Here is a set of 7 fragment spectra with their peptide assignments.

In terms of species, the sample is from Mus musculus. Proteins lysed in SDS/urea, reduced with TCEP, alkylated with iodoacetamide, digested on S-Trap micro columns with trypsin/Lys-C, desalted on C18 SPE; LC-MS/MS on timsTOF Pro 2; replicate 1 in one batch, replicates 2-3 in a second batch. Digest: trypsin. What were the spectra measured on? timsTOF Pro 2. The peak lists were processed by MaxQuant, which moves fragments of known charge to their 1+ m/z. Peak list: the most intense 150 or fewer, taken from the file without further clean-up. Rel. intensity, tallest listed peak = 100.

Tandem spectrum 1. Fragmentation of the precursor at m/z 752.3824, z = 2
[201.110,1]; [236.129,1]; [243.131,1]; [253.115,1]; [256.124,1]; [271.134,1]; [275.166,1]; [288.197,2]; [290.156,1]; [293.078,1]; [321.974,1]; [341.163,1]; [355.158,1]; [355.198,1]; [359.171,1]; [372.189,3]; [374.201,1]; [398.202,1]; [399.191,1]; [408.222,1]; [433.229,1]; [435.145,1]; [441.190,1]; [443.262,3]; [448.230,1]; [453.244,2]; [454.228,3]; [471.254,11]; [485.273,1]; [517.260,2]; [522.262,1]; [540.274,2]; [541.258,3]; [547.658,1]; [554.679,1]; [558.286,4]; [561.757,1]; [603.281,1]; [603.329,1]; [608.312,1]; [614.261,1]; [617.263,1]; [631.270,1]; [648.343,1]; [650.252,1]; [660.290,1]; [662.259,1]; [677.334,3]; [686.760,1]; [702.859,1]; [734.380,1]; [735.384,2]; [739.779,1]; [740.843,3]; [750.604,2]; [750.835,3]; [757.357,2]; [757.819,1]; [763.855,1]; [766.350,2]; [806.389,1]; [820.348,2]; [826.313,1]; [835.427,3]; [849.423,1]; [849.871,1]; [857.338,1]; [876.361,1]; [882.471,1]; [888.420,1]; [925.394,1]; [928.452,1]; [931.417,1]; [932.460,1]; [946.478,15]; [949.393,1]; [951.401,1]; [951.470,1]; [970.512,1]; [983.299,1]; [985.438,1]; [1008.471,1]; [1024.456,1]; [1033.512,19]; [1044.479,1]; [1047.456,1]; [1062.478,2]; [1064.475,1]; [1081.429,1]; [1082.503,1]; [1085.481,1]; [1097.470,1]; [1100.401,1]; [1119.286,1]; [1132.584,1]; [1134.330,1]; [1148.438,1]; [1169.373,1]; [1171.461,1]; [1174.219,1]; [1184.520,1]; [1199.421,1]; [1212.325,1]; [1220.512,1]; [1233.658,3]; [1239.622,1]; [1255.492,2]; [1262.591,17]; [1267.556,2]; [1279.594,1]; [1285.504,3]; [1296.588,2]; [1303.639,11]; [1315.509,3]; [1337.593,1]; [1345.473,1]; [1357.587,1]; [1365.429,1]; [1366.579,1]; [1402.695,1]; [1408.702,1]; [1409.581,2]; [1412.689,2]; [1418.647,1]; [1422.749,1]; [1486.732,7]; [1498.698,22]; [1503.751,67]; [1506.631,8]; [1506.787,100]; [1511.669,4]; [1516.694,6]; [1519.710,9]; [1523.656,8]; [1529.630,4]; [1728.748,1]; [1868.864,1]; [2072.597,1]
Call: TVGNVSPTAQM[Oxidation]VQR
P(correct): 0.90
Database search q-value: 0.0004
Annotation: 1503.751 precursor; 1033.512 y9; 946.478 y8; 471.254 b5; 1303.639 y12; 558.286 b6; 541.258 b6-17; 372.189 b4; 443.262 a5; 454.228 b5-17; 677.334 y5; 517.260 y9^2+; 540.274 b6-18; 453.244 b5-18; 1132.584 y10; 1085.481 b11-17; 849.423 y7; 355.158 b4-17; 1402.695 y13; 398.202 NVSP internal; 928.452 y8-18

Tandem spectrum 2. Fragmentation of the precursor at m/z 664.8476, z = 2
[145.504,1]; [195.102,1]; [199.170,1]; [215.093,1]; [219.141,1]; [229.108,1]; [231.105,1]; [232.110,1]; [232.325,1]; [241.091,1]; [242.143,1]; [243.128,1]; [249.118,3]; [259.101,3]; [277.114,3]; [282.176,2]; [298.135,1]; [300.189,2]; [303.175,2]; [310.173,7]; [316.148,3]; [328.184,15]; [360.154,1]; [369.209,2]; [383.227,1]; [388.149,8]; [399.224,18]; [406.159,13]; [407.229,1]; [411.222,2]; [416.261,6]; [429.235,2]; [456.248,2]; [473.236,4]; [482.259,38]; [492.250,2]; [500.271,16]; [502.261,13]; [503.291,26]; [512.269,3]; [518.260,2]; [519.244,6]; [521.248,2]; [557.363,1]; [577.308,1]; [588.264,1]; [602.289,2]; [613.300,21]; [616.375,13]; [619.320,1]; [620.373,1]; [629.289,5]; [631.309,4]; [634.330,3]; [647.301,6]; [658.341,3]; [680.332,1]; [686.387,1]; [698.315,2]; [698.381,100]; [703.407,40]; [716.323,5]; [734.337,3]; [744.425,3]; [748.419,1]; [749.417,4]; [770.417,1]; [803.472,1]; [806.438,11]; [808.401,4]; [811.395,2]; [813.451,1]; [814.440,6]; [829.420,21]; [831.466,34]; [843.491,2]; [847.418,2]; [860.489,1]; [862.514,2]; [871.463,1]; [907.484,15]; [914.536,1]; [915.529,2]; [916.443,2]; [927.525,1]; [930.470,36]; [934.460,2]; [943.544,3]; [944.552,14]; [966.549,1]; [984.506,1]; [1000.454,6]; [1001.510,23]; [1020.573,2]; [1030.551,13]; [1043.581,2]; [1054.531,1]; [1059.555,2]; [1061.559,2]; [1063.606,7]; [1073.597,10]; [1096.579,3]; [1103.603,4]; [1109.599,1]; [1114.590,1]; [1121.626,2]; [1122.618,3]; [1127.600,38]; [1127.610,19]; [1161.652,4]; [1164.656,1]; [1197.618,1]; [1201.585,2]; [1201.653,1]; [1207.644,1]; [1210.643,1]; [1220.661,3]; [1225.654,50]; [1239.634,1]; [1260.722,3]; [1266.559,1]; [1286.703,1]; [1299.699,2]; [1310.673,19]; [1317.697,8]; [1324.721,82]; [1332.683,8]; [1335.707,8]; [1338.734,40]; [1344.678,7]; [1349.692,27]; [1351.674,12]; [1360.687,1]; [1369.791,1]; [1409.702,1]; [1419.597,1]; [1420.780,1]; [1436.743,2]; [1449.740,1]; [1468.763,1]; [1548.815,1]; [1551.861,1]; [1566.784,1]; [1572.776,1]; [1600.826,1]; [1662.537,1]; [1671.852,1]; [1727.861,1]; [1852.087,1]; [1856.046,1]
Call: [Acetyl]-ATIATMPVPETR
P(correct): 0.99
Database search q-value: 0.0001
Annotation: 698.381 y6; 482.259 b5-18; 930.470 y8; 1001.510 y9; 829.420 y7; 613.300 b6-18; 399.224 b4; 500.271 b5; 328.184 b3; 502.261 y4; 310.173 b3-18; 631.309 b6; 1096.579 y10-18; 492.250 y9-18^2+; 300.189 a3; 1197.618 y11-18; 1114.590 y10

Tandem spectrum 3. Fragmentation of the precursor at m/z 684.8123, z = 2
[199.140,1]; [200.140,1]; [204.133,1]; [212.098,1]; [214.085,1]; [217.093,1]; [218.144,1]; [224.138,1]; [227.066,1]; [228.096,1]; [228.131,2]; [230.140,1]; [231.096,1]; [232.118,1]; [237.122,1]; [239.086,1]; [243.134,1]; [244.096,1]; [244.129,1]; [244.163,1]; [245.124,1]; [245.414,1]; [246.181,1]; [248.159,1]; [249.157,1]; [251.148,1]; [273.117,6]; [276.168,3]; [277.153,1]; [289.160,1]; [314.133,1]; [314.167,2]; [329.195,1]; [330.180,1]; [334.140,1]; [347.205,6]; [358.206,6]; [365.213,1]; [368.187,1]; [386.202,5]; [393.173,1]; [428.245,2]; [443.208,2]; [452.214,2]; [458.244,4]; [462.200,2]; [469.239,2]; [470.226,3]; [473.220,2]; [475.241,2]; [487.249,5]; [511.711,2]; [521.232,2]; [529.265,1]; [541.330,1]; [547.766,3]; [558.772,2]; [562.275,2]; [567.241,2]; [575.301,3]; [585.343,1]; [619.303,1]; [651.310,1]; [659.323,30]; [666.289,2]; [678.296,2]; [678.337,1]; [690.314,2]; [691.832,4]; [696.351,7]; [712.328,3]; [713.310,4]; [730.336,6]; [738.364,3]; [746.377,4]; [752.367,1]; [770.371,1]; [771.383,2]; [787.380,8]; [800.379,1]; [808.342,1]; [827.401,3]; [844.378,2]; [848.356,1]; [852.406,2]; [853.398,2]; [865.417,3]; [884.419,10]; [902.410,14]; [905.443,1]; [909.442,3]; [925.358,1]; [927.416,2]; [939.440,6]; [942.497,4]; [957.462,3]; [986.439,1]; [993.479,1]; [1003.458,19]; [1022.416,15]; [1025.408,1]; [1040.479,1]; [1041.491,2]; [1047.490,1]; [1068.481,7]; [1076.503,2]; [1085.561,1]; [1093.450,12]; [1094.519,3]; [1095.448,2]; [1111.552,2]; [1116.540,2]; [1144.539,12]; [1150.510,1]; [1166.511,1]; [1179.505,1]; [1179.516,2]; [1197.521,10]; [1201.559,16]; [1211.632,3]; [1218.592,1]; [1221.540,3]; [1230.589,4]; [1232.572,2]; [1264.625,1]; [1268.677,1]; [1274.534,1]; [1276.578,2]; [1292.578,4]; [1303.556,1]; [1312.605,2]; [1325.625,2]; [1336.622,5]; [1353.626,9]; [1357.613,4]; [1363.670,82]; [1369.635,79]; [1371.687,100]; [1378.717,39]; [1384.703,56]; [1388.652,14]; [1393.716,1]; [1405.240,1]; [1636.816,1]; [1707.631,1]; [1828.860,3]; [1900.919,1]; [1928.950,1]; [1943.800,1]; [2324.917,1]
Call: FKAPMEEMEEK
P(correct): 0.90
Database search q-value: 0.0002
Annotation: 1022.416 y8; 1093.450 b9; 347.205 b3; 276.168 b2; 1221.540 y10; 575.301 b5; 511.711 y8^2+; 925.358 y7; 330.180 b3-17; 329.195 b3-18

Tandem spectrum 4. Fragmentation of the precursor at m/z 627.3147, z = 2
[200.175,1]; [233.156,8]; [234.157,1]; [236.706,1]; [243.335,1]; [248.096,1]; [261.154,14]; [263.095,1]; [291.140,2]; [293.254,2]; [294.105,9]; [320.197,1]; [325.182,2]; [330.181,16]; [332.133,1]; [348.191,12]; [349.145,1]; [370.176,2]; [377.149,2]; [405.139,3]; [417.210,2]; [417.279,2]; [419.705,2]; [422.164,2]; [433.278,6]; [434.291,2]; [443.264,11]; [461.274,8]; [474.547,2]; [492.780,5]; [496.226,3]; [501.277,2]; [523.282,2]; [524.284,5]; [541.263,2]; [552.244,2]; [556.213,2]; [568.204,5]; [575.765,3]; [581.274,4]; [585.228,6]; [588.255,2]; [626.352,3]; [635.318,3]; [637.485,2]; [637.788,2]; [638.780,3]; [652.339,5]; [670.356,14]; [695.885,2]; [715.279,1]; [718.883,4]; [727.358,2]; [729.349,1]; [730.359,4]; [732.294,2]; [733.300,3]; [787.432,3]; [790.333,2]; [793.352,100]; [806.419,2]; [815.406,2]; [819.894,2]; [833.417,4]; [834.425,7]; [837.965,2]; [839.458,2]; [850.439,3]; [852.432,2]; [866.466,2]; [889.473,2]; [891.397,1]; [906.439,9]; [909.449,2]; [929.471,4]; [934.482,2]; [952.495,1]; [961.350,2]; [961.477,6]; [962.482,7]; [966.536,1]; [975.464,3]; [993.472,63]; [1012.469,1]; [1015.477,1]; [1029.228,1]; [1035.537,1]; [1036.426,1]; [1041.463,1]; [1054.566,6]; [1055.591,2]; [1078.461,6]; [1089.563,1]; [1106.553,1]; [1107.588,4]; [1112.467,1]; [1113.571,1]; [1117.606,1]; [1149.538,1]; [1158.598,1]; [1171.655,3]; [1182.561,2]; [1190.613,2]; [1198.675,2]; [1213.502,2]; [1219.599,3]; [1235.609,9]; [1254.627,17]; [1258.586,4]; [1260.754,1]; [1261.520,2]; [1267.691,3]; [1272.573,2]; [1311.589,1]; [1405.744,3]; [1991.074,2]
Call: FLSLPDTWM[Oxidation]K
P(correct): 0.90
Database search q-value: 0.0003
Annotation: 793.352 y6; 993.472 y8; 330.181 b3-18; 348.191 b3; 443.264 b4-18; 906.439 y7; 461.274 b4; 433.278 a4; 581.274 y4; 929.471 y8-64; 975.464 y8-18; 320.197 a3; 729.349 y6-64; 1106.553 y9

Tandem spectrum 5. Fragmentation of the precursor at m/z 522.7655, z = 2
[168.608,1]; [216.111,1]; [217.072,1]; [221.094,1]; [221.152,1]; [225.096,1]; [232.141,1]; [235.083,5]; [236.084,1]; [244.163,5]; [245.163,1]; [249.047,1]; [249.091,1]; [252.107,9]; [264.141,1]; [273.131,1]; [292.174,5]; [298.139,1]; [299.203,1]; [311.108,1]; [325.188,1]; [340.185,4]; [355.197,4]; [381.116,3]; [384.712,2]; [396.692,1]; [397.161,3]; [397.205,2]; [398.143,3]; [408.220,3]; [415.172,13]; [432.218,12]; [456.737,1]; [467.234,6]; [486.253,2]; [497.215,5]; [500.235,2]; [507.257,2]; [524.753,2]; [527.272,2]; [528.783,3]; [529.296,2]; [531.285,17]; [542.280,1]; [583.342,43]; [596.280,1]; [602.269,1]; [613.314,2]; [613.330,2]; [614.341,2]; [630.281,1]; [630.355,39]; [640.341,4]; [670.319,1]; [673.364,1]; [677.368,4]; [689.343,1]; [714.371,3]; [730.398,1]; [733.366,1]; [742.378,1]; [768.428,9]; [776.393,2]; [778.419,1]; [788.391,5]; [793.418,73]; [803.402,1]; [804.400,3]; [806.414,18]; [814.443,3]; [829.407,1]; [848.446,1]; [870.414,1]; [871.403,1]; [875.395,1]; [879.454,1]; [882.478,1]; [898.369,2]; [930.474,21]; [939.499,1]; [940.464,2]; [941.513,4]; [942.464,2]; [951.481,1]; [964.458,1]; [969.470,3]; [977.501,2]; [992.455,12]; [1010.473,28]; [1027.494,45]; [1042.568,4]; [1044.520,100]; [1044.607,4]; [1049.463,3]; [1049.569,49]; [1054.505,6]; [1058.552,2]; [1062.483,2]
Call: NHYVVGAER
P(correct): 0.99
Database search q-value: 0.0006
Annotation: 1044.520 precursor; 793.418 y7; 630.355 y6; 930.474 y8; 531.285 y5; 415.172 b3; 432.218 y4; 252.107 b2; 235.083 b2-17; 497.215 b4-17; 397.161 b3-18; 398.143 b3-17; 776.393 y7-17; 613.330 y6-17; 596.280 b5-17; 456.737 y8-18^2+; 236.084 b2-17 13C; 870.414 b8

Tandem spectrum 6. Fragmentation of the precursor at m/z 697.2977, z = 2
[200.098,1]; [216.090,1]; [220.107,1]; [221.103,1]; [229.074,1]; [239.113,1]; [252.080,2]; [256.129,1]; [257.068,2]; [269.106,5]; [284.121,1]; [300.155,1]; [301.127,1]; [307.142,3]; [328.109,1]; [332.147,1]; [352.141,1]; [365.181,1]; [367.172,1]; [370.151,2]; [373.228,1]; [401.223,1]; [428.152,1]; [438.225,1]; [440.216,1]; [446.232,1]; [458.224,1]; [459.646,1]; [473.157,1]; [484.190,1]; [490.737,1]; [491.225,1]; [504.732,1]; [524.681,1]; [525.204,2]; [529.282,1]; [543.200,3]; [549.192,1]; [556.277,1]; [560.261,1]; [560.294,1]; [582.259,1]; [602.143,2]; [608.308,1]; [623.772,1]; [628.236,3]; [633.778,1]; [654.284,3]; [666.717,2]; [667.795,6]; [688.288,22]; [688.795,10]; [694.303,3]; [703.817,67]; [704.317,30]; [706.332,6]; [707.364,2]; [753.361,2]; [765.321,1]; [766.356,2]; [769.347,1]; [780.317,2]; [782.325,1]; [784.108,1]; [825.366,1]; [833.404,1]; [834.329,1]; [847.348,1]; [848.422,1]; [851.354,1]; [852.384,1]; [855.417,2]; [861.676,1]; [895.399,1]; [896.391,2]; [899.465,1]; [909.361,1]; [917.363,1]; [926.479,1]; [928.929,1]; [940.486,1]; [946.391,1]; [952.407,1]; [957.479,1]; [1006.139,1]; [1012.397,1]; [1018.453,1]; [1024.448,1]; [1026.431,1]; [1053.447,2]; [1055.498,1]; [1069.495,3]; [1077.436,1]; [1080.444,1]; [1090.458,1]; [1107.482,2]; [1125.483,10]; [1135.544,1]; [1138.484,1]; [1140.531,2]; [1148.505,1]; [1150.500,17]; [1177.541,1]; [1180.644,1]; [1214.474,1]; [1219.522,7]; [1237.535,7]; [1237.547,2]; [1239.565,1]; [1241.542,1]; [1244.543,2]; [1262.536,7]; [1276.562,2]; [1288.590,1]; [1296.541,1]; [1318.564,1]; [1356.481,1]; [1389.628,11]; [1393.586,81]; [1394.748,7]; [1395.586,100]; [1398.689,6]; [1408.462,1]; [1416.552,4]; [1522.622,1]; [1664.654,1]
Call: MHTEEAPYQC[Carbamidomethyl]K
P(correct): 0.90
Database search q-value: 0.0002
Annotation: 1393.586 precursor; 688.288 precursor-18^2+; 1125.483 y9; 688.795 precursor-18^2+ 13C; 1262.536 y10; 269.106 b2; 628.236 b5; 307.142 y2; 1107.482 y9-18; 1244.543 y10-18; 370.151 b3; 766.356 y6; 1024.448 y8; 895.399 y7; 352.141 b3-18

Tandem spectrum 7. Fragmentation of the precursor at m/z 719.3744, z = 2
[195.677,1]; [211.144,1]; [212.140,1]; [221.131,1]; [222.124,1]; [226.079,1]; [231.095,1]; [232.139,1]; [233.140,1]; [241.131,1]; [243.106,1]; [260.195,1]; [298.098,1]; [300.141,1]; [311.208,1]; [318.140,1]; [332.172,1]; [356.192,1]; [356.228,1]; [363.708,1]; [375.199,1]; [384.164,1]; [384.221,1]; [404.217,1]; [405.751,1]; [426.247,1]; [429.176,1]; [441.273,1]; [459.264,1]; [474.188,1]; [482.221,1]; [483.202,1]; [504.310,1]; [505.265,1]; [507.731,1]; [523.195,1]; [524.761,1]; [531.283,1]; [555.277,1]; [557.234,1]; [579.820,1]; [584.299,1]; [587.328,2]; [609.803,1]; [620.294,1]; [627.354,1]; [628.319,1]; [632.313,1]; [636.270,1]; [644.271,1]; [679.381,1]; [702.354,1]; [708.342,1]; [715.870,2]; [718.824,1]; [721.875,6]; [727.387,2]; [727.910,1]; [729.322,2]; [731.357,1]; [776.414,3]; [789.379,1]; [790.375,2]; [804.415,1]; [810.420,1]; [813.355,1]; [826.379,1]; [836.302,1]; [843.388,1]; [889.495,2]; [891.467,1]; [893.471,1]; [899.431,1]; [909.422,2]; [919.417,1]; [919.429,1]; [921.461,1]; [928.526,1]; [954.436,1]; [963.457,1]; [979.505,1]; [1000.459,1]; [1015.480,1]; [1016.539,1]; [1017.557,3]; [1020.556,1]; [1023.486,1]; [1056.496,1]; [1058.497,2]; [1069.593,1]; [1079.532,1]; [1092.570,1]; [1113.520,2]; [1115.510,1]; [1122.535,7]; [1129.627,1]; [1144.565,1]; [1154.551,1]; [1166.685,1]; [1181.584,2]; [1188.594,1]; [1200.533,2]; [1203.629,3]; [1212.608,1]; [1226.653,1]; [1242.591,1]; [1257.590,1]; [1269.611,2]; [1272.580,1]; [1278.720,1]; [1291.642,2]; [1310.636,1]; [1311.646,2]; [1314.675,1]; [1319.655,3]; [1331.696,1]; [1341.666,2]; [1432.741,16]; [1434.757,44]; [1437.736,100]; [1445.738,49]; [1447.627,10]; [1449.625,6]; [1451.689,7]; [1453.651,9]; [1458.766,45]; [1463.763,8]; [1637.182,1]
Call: KQEELMQQYLK
P(correct): 0.90
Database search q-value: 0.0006
Annotation: 1437.736 precursor; 1291.642 b10; 1181.584 y9; 679.381 y5; 810.420 y6; 628.319 b5; 1015.480 b8; 260.195 y2